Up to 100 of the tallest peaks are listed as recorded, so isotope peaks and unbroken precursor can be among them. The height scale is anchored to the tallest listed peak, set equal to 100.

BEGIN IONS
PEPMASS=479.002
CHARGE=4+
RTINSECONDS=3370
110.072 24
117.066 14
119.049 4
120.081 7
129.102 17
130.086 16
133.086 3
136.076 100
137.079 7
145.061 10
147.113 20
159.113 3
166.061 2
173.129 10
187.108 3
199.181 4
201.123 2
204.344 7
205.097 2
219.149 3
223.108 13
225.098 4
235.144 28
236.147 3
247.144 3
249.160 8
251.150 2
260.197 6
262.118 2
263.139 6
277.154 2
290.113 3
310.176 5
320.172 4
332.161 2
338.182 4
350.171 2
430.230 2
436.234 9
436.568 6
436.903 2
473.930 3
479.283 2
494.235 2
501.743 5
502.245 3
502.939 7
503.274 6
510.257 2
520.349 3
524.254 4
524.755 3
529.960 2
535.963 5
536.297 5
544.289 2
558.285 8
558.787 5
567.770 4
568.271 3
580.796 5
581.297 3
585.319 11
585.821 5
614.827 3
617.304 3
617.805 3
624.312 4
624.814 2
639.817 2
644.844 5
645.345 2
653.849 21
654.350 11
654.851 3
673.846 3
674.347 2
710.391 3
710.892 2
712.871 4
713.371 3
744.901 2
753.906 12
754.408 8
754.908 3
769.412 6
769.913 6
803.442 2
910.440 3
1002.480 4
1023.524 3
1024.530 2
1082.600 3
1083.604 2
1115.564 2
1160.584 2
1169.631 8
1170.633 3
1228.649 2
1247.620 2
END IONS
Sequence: GSYVSIHSSGFRDFLLK
Assignment confidence: 0.99
Also possible: n/a
PTMs: none | Elemental formula: C88H133N23O25 | Calculated mass: 1911.9843 Da | Matched intensity: 73% | Backbone bonds with an ion: 11 of 16 | Precursor neutral mass: 1911.979 Da | Residues the ladder does not order: G1-S2, S9-R12, F14-L15
Ions assigned: 147.113: y1 +K, 260.197: y2 +L, 520.349: y4 +FL, 1082.600: y9, 1169.631: y10 +S, 585.319: y10++, 653.849: y11++ +H, 436.234: y11+++, 710.391: y12++ +I, 473.930: y12+++, 753.906: y13++ +S, 502.939: y13+++, 803.442: y14++ +V, 535.963: y14+++, 145.061: b2 +GS, 639.817: b12++, 129.102: y1-H2O, 130.086: y1-NH3, 644.844: y11-H2O++, 744.901: y13-H2O++, 290.113: b3-H2O, 117.066: a2, 159.113: internal VS-CO, 173.129: internal SI-CO, 187.108: internal VS, 201.123: internal SI, 205.097: internal GF, 225.098: internal HS, 235.144: internal YV-CO, 251.150: internal IH, 263.139: internal YV, 320.172: internal SIH-H2O, 332.161: internal SYV-H2O, 338.182: internal SIH, 350.171: internal SYV, 110.072: Imm-H, 120.081: Imm-F, 136.076: Imm-Y, 137.079: Imm-Y iso1, 236.147: internal YV-CO iso1, 436.568: y11+++ iso1, 436.903: y11+++ iso2, 503.274: y13+++ iso1, 536.297: y14+++ iso1, 585.821: y10++ iso1, 645.345: y11-H2O++ iso1, 654.350: y11++ iso1, 654.851: y11++ iso2, 710.892: y12++ iso1, 754.408: y13++ iso1, 754.908: y13++ iso2, 1083.604: y9 iso1, 1170.633: y10 iso1

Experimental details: The sample comes from Homo sapiens. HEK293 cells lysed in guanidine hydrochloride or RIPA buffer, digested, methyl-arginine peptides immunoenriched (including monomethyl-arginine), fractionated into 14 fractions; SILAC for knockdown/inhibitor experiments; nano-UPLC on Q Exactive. Recorded for this sample: strain: HEK293; material: cells; method: SILAC labelling; fraction: 10. Digestion: trypsin. MS/MS fragmentation: HCD.